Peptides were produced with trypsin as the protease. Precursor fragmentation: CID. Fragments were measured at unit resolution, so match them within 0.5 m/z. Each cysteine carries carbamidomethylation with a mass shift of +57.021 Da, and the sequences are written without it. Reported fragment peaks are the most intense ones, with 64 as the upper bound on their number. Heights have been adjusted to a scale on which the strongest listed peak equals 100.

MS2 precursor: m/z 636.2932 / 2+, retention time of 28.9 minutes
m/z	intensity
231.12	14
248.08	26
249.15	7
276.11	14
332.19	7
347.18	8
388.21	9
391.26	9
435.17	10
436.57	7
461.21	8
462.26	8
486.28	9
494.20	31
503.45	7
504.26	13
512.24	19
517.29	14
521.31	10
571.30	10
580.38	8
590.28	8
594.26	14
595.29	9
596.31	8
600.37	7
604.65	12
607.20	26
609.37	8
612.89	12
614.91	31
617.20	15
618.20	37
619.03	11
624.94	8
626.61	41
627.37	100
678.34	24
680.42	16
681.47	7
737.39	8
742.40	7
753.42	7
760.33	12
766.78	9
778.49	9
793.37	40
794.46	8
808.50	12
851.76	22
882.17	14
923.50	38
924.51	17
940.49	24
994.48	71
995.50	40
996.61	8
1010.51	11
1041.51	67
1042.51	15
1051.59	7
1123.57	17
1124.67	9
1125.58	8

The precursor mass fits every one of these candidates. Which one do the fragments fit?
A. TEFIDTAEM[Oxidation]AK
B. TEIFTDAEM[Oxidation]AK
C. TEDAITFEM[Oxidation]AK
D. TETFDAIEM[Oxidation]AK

Answer: D
Totals of matched b and y ions: 7 for A, 8 for B, 7 for C and 12 for D.

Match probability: 99%
Fragment assignments: 231.12 [b2] | 332.19 [b3] | 347.18 [y3-18] | 461.21 [b4-18] | 494.20 [y4] | 521.31 [y9^2+] | 590.28 [y5-17] | 594.26 [b5] | 607.20 [y5] | 627.37 [parent-18^2+] | 678.34 [y6] | 760.33 [b7-18] | 778.49 [b7] | 793.37 [y7] | 794.46 [y7 isotope] | 940.49 [y8] | 1041.51 [y9] | 1042.51 [y9 isotope]